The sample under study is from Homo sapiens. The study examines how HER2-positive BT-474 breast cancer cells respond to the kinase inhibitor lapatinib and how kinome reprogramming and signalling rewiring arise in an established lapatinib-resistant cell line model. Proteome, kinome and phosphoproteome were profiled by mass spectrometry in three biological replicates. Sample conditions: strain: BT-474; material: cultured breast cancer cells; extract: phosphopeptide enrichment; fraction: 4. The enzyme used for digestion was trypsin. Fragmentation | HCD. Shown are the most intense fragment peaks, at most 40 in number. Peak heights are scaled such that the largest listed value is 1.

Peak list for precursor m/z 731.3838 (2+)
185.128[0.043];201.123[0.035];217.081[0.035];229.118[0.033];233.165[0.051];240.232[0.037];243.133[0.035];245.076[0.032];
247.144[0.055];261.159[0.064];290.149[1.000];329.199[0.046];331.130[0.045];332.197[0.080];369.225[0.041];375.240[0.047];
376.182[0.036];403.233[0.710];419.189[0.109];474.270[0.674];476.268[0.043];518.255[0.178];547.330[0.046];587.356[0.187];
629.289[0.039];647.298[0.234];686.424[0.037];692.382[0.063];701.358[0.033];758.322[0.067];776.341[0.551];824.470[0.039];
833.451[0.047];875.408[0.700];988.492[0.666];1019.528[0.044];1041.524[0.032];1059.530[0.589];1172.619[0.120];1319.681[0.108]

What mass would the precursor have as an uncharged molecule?
1460.753 Da. Working: subtract the proton mass 1.00728 from the m/z, then multiply by 2.

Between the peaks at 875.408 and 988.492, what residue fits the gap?
Spacing 113.084 -> leucine or isoleucine (L/I), residue mass 113.084.

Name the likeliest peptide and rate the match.
1. (+43.01)-VFLALVEEVEDR: 99%

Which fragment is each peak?
| m/z | ion |
|---|---|
| 419.189 | y3+ |
| 518.255 | y4+ |
| 647.298 | y5+ |
| 776.341 | y6+ |
| 875.408 | y7+ |
| 988.492 | y8+ |
| 1059.530 | y9+ |
| 1319.681 | y11+ |
| 290.149 | b2+ |
| 403.233 | b3+ |
| 474.270 | b4+ |
| 587.356 | b5+ |
| 686.424 | b6+ |
| 1172.619 | b10+ |
| 629.289 | y5-H2O+ |
| 1041.524 | y9-H2O+ |
| 375.240 | a3+ |
| 185.128 | int. LA |
| 201.123 | int. VE-CO |
| 217.081 | int. ED-CO |
| 229.118 | int. VE |
| 233.165 | int. FL-CO |
| 245.076 | int. ED |
| 261.159 | int. FL |
| 332.197 | int. FLA |